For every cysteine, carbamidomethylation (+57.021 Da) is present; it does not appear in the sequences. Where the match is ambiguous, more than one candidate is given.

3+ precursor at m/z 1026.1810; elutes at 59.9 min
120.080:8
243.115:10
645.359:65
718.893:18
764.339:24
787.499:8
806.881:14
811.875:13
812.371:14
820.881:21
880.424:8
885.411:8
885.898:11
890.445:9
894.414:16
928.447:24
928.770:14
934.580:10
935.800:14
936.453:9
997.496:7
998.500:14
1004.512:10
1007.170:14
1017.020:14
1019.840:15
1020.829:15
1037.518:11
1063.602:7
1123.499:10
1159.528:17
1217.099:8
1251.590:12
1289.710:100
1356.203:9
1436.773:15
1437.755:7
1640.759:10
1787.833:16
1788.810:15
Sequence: MSFPASRIFSQCDLFPEEFSIVVTLR, probable, 90%
Elemental formula: C140H214N34O40S2
Precursor neutral mass: 3075.521 Da
Annotation: 1289.710 -> y11, 645.359 -> y11^2+, 764.339 -> b13^2+, 820.881 -> b14^2+, 718.893 -> y12^2+, 894.414 -> b15^2+, 1787.833 -> b15, 1436.773 -> y12, 812.371 -> b14-17^2+, 811.875 -> b14-18^2+, 885.898 -> b15-17^2+, 1037.518 -> b9, 934.580 -> y8, 1640.759 -> b14, 1356.203 -> y23^2+, 890.445 -> b8, 885.411 -> b15-18^2+, 120.080 -> immonium F, 787.499 -> y7, 1063.602 -> y9

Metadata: Sample details: run type: standard. Fragmentation was done with HCD. Origin: chemical peptide synthesis.